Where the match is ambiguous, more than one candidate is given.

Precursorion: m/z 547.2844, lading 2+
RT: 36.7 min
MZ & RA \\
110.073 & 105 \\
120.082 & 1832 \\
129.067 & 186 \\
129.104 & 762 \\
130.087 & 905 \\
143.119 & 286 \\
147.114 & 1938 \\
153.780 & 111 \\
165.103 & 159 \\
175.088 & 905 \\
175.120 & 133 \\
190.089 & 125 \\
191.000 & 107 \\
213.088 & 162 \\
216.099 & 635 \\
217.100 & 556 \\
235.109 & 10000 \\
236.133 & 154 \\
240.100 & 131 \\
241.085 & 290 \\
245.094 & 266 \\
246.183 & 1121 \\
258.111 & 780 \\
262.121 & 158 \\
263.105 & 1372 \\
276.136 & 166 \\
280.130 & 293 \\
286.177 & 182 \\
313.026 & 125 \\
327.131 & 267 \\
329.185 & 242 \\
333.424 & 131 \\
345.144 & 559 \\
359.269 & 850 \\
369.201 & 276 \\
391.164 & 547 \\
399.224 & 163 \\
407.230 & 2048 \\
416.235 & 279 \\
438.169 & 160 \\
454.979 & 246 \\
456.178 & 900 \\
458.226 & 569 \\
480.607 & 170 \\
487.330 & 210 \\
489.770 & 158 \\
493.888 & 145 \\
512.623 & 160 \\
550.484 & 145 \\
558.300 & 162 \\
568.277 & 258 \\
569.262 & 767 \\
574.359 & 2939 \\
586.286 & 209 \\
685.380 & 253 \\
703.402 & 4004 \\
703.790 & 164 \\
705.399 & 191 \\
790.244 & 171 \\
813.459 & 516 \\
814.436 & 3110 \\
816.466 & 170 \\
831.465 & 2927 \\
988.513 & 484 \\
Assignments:
147.114  y1 +K
246.183  y2 +V
359.269  y3 +L
487.330  y4 +Q
574.359  y5 +S
703.402  y6 +E
831.465  y7 +Q
416.235  y7^2+
489.770  y8^2+ +F
263.105  b2 +DF
391.164  b3 +Q
129.104  y1-H2O
130.087  y1-NH3
813.459  y7-H2O
814.436  y7-NH3
407.230  y7-H2O^2+
245.094  b2-H2O
235.109  a2
216.099  int. SQ
240.100  int. QE-H2O
258.111  int. QE
276.136  int. FQ
327.131  int. QES-H2O
329.185  int. SQL
345.144  int. QES
458.226  int. ESQL
120.082  immonium F
Top hit: DFQESQLVK
P(correct): 0.99
PTMs: none | Elemental formula: C48H76N12O17 | Precursor mass error: +8.3 ppm | Matched intensity: 81% | Bonds covered: 8 of 8 | Protein match: Sialidase-2 (NEU2, Q9Y3R4) | Position in protein: 254-262 | Order not shown by the fragments: none

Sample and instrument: The sample analysed here came from Homo sapiens. For these spectra the fragmentation method was HCD.